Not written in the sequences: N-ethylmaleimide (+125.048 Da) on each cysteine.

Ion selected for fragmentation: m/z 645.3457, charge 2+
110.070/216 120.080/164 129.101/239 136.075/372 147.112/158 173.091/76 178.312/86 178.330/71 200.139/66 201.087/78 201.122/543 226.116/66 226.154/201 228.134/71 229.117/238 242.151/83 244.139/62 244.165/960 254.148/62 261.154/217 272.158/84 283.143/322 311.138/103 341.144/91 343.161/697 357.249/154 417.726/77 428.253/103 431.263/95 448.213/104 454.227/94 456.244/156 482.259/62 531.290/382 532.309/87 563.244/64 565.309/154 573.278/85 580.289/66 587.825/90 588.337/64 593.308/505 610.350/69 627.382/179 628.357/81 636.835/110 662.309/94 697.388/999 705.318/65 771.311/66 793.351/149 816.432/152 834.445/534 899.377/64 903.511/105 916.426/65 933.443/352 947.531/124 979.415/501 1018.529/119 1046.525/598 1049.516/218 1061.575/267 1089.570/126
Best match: DINIHPNELPK
Est. probability: 99%
Close rivals: n/a
Modified residues: none
Calculated monoisotopic mass: 1288.6776 Da
Error: -0.5 ppm
Intensity explained: 67%
Precursor neutral mass: 1288.677 Da
Fragment annotation: 110.070: imm. H | 129.101: y(1)-H2O | 147.112: y(1) | 200.139: int IN-CO | 201.122: a(2) | 226.154: y(2)-H2O | 228.134: int IN | 229.117: b(2) | 244.165: y(2) | 341.144: int PNE | 343.161: b(3) | 357.249: y(3) | 417.726: y(7)++ | 428.253: a(4) | 454.227: int PNEL | 456.244: b(4) | 531.290: y(9)++ | 565.309: a(5) | 587.825: y(10)++ | 593.308: b(5) | 636.835: parent-NH3++ | 697.388: y(6) | 816.432: y(7)-H2O | 834.445: y(7) | 916.426: b(8)-NH3 | 933.443: b(8) | 947.531: y(8) | 1018.529: a(9) | 1046.525: b(9) | 1061.575: y(9)

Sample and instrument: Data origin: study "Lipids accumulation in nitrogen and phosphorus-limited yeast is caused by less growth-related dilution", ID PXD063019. Species in the dataset: Yarrowia lipolytica and Rhodotorula toruloides. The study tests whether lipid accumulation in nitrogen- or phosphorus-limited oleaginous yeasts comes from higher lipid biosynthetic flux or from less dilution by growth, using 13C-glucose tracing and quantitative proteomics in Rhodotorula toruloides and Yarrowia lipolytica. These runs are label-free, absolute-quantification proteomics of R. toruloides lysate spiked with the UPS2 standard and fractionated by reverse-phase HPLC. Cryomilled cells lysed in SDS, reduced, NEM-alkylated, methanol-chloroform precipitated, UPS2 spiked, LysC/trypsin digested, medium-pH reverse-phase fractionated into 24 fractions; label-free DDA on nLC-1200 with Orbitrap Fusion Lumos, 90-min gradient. The proteins had been digested by trypsin. Note that fragmentation was by HCD.